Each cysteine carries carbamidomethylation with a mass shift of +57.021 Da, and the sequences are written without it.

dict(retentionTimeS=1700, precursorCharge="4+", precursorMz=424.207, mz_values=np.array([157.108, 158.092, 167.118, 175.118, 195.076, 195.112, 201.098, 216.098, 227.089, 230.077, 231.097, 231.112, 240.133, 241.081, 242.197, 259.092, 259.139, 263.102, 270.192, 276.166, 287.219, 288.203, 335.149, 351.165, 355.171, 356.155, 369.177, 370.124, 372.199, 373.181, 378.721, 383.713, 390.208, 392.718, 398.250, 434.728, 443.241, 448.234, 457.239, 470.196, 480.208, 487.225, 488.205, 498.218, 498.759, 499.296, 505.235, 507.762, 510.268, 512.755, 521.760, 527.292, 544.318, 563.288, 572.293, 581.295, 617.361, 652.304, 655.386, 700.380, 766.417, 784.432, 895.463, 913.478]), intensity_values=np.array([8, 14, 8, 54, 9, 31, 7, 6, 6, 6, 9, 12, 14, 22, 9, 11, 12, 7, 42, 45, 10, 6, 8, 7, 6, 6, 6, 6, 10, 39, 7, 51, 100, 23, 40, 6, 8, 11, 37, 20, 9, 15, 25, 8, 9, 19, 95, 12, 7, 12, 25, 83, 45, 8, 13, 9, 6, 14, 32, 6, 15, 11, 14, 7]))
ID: RLQEKEEEFDNTR (0.99)
PTMs: none
Calculated mass: 1692.8067 Da
Explained intensity: 75%
Bonds covered: 11 of 12
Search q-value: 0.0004
Measured neutral mass: 1692.799 Da
Assigned peaks: y1-H2O (157.108) | y1-NH3 (158.092) | y1 (175.118) | int(NT) (216.098) | int(DN) (230.077) | int(EE-CO) (231.097) | int(EE-H2O) (241.081) | a2 (242.197) | int(EE) (259.092) | y2-NH3 (259.139) | int(FD) (263.102) | b2 (270.192) | y2 (276.166) | y3-H2O (372.199) | y3-NH3 (373.181) | b6-H2O 2+ (383.713) | y3 (390.208) | b6 2+ (392.718) | b3 (398.250) | b7-H2O 2+ (448.234) | b7 2+ (457.239) | y4-H2O (487.225) | y4-NH3 (488.205) | a4 (499.296) | y4 (505.235) | b4-NH3 (510.268) | b8-H2O 2+ (512.755) | b8 2+ (521.760) | b4 (527.292) | y5 (652.304) | b5 (655.386) | b6-H2O (766.417) | b6 (784.432) | b7-H2O (895.463) | b7 (913.478)

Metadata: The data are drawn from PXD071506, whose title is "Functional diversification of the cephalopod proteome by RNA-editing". The study's record names Homo sapiens and Doryteuthis pealeii. The proteins had been digested by trypsin. Fragment spectra were generated by HCD and measured on Orbitrap Exploris 480.